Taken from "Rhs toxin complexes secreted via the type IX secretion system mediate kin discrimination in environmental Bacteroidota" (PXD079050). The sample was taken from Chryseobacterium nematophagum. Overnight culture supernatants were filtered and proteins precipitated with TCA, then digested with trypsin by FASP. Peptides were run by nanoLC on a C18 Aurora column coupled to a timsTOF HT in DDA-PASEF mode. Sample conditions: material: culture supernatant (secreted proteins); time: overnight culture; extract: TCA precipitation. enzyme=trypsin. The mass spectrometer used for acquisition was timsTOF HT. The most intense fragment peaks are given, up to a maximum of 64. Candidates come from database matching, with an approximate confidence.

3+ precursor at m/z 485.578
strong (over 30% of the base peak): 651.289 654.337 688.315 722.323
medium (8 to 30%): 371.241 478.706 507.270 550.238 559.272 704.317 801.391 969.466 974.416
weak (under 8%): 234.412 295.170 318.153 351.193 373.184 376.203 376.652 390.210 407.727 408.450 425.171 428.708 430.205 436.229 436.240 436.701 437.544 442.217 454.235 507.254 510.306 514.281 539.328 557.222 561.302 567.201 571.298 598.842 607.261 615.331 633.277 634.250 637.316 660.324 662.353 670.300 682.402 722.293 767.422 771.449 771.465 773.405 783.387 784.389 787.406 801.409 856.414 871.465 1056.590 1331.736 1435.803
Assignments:
436.23: y3 +NFR
507.27: y4 +A
654.34: y5 +F
767.42: y6 +L
559.27: b5
688.32: b6 +E
801.39: b7 +L
637.32: y5-NH3
670.30: b6-H2O
783.39: b7-H2O
660.32: a6
773.41: a7
Shortlist:
#1 KDSIDELFANFR	fairly confident
PTMs: none
Monoisotopic mass: 1453.7201 Da
Cleavages seen: 5 of 11
Source protein: ATP-dependent 6-phosphofructokinase (pfkA, A0A3M7L7P1)
Species: Chryseobacterium nematophagum
Observed mass: 1453.712 Da
Residues the ladder does not order: K1-D5, N10-R12